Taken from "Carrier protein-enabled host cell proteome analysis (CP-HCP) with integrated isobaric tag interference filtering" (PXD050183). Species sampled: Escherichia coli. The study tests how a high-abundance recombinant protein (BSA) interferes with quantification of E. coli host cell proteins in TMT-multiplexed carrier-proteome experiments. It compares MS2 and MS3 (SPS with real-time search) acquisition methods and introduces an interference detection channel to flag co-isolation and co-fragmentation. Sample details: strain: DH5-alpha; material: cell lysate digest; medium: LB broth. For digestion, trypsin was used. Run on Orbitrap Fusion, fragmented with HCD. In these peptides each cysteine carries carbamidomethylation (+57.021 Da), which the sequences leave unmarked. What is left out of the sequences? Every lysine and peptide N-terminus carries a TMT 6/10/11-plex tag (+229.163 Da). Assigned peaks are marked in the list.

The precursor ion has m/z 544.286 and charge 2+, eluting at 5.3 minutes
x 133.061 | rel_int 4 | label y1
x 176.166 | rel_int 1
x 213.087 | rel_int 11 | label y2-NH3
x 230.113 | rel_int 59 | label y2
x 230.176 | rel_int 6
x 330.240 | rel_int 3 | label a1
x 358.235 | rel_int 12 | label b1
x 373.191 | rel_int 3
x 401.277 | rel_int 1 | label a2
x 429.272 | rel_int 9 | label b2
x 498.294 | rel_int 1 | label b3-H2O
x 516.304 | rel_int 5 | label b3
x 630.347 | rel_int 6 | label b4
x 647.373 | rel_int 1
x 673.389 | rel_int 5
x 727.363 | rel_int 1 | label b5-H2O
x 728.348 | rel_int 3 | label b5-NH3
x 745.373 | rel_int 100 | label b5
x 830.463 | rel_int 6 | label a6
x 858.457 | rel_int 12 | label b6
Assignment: QASNDLPN (99%)
Monoisotopic mass: 1086.5508 Da; Bond coverage: 7 of 7; Protein match: Acid stress chaperone HdeB (hdeB, P0AET2); Position in protein: 101-108; Species: Escherichia coli; Observed mass: 1086.557 Da; Specificity: one end was not made by the enzyme; Stretches of unproven order: none